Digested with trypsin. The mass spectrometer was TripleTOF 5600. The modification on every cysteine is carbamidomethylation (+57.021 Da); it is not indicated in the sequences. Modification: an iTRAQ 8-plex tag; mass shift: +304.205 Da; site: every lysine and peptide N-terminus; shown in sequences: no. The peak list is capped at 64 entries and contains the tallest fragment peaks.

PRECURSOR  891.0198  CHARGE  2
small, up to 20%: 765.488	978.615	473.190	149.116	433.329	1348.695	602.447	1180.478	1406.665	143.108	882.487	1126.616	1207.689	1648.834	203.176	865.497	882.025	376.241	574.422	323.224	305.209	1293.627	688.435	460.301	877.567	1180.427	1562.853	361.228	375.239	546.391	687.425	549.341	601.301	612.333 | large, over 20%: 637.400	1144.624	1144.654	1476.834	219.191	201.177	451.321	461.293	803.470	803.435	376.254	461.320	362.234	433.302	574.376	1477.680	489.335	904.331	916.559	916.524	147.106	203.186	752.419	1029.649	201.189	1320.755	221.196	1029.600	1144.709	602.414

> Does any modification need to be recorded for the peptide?
No modifications to list.

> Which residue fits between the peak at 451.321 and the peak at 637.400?
The residue matching the gap of 186.079 is tryptophan (W), residue mass 186.079.

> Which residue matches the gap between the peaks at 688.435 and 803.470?
The difference is 115.035, which corresponds to aspartate (D), residue mass 115.027.

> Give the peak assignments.
b1 at 362.234, a2 at 433.302, y1 at 451.321, a3 at 546.391, b3 at 574.376, y2 at 637.400, b4 at 688.435, y3 at 752.419, b5 at 803.470, y4 at 865.497, parent-H2O²⁺ at 882.025, b6 at 916.524, b8 at 1144.654, y8 at 1320.755

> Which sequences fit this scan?
GVINDILDWK, firm, 99%

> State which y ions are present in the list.
y1, y2, y3, y4 and y8.

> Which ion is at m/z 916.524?
The ion b6 gives the peak at m/z 916.524; it corresponds to the first 6 residues (GVINDI), charge 1+.

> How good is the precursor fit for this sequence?
The calculated m/z equals 891.0245; accordingly, the error equals -5.3 ppm.